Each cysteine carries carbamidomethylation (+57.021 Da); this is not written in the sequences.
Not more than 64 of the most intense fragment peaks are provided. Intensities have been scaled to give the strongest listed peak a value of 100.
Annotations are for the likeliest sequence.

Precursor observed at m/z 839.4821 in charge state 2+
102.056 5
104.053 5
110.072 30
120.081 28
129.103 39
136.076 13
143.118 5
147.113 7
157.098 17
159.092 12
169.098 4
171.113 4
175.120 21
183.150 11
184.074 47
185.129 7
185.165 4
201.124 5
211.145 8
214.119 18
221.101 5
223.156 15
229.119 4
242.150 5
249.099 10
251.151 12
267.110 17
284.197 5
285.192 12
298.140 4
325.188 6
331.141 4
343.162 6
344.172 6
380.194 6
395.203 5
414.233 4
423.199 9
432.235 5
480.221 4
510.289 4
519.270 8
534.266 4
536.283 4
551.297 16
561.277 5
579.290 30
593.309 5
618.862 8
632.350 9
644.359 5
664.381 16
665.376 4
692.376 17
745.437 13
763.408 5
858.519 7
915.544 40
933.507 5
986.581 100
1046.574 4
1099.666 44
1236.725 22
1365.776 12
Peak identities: y1 +R 175.120, y3 +AW 432.235, y4 +S 519.270, y5 +L 632.350, y6 +I 745.437, y7 +L 858.519, y8 +G 915.544, y9 +A 986.581, y10 +I 1099.666, y11 +H 1236.725, y11^2+ 618.862, y12 +E 1365.776, b2 +GV 157.098, b3 +G 214.119, b6 +VEH 579.290, b7 +I 692.376, b8 +A 763.408, b10 +GL 933.507, y2-NH3 344.172, b6-H2O 561.277, a2 129.103, a6 551.297, a7 664.381, int GL-CO 143.118, int GL 171.113, int IA 185.129, int LS 201.124, int HI-CO 223.156, int VE 229.119, int IAG 242.150, int EH-H2O 249.099, int HI 251.151, int EH 267.110, int GLI 284.197, int EHI 380.194, int GVEH 423.199, immonium E 102.056, immonium H 110.072, immonium W 159.092
Candidates:
1. GVGVEHIAGLILSAWR: 90%
Chemical formula: C77H124N22O20 | Monoisotopic mass: 1676.9362 Da | Share of listed intensity explained: 75% | Bonds covered: 13 of 15 | Protein: Urease accessory protein ureG (NCU01511, Q1K5K4) | Position in protein: 245-260 | Organism: Neurospora crassa | Residues whose order the peaks leave open: G1-V2, A14-W15

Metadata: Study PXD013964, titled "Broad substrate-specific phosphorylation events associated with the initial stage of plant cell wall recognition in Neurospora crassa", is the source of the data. The sample material stems from Neurospora crassa. The protein sample was treated with trypsin for digestion. Run on Q Exactive.